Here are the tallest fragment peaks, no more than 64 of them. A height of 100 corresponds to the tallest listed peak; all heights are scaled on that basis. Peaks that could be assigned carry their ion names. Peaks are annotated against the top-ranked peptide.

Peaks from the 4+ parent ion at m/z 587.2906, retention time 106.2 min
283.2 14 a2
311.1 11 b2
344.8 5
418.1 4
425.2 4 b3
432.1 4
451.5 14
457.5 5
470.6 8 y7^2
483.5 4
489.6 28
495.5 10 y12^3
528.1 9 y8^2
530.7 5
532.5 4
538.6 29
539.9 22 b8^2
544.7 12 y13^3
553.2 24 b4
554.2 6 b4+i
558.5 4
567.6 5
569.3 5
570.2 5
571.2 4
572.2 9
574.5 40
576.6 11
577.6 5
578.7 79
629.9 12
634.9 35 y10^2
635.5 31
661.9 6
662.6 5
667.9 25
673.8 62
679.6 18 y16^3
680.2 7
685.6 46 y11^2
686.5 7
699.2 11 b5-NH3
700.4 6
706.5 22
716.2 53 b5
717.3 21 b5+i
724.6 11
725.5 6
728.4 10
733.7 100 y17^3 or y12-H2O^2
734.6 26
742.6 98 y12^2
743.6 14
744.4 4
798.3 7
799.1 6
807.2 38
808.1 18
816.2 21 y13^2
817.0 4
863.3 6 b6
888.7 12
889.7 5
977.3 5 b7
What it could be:
  FYNQYFNTVDDFEKLFKK, 99%
PTMs: none
Molecular formula: C113H156N24O31
Monoisotopic mass: 2345.1368 Da
Precursor mass error: -1.5 ppm
Matched intensity: 46%
Bonds covered: 9 of 17
Measured neutral mass: 2345.133 Da
Order not shown by the fragments: F1-Y2, V9-D10, F12-K18

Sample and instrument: Species: Lathyrus oleraceus. Proteolysis was carried out with trypsin. Acquisition: CID on LTQ Orbitrap. Low-resolution MS/MS; allow 0.5 m/z on fragment masses.